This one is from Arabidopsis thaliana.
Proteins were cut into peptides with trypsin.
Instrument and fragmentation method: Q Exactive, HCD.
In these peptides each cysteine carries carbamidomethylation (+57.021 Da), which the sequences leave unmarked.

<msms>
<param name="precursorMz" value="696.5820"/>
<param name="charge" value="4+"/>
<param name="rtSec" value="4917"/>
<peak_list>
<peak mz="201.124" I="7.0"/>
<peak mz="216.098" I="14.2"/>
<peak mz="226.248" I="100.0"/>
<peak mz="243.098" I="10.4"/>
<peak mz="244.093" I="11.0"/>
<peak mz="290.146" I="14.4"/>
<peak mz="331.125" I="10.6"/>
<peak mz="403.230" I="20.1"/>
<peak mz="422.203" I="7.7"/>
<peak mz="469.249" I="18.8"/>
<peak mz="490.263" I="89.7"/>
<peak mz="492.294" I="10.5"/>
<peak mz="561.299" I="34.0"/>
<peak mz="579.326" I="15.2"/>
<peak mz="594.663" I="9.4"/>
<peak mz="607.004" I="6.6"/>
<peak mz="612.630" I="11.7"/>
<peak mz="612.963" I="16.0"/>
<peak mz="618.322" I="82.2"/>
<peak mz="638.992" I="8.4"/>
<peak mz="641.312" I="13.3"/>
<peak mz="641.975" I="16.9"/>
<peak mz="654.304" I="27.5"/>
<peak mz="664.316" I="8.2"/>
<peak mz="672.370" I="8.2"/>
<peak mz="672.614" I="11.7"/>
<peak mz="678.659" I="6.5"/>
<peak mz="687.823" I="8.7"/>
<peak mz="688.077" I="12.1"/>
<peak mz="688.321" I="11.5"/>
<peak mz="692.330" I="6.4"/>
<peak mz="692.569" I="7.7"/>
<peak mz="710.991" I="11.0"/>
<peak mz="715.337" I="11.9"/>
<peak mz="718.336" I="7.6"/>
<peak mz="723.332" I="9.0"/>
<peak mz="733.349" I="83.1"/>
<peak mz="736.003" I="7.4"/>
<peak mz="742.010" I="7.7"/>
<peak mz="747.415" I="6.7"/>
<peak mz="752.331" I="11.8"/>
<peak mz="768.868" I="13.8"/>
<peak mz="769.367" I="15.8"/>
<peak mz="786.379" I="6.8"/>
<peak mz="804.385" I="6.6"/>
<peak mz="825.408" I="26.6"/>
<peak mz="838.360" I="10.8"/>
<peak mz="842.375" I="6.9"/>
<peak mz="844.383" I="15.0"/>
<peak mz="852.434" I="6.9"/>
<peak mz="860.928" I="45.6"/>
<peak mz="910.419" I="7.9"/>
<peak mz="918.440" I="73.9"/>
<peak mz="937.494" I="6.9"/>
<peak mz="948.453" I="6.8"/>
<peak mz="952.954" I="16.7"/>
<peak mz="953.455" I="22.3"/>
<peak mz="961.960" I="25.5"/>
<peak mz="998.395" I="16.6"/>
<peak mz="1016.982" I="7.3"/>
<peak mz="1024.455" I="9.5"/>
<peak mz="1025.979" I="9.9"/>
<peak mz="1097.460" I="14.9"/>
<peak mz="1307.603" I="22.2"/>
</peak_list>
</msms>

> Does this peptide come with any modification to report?
Yes, it bears oxidation to kynurenine on W9.

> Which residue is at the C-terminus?
R, arginine.

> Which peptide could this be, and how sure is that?
IGIAHSPAW[+3.9949]FEAHDLADSQDGASIDR
Certainty: probable, 90%

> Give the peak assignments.
  201.124 int SI
  216.098 int SQ
  244.093 int QD
  290.146 y2
  331.125 int DSQ
  403.230 y3
  422.203 y8-H2O++
  469.249 b9++
  490.263 y4
  492.294 b5
  561.299 y5
  579.326 b6
  612.630 b17+++
  612.963 b17+++ M+1
  618.322 y6
  692.330 precursor-NH3++++
  715.337 y7-H2O
  733.349 y7
  747.415 b8
  768.868 b14++
  769.367 b14++ M+1
  825.408 b15++
  844.383 y8-NH3
  860.928 b16++
  918.440 b17++
  937.494 b9
  952.954 b18-H2O++
  953.455 b18-H2O++ M+1
  961.960 b18++
  1016.982 b19-H2O++
  1025.979 b19++

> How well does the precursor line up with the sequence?
Taking 696.5809 as the calculated m/z, the error equals +1.5 ppm.

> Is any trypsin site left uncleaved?
No, none.